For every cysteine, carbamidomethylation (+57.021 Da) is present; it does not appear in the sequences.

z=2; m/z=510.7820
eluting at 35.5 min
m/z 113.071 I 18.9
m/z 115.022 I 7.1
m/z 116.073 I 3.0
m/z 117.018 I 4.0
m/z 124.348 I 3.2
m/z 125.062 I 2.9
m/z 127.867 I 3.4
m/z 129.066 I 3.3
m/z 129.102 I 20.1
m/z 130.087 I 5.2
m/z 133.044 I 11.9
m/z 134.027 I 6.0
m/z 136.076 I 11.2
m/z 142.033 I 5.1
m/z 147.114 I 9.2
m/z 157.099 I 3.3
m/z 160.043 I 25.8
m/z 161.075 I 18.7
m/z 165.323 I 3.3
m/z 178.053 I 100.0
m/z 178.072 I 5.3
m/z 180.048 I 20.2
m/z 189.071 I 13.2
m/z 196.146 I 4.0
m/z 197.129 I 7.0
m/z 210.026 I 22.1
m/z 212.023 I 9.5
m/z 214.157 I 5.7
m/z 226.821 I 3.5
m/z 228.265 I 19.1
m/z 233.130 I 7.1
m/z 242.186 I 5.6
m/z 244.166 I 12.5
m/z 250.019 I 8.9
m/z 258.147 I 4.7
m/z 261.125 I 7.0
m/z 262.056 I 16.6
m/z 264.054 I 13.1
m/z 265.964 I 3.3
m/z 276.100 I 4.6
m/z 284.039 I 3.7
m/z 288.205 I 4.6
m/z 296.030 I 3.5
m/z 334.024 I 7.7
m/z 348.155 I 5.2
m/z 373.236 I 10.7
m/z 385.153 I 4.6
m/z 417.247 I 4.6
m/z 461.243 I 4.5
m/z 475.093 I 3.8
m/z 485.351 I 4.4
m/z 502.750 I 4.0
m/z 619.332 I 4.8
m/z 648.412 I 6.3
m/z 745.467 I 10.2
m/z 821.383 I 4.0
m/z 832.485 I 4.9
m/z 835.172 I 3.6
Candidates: {"GMSPYLKPK": "99%"}
PTMs: none | Formula: C47H77N11O12S | Monoisotopic mass: 1019.5474 Da | Precursor error: +2.0 ppm | Explained intensity: 25% | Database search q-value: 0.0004 | Neutral mass: 1019.549 Da
Peak assignments: 129.102 [y1-H2O], 161.075 [a2], 189.071 [b2], 244.166 [y2], 136.076 [imm Y], 373.236 [y6^2], 745.467 [y6], 147.114 [y1], 648.412 [y5], 348.155 [internal SPY], 130.087 [y1-NH3], 276.100 [b3], 461.243 [internal SPYL], 485.351 [y4]

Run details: The sample was taken from Temnothorax nylanderi. Proteins were subjected to digestion with trypsin. The peptide ions were fragmented by HCD; the mass spectrometer was Q Exactive HF.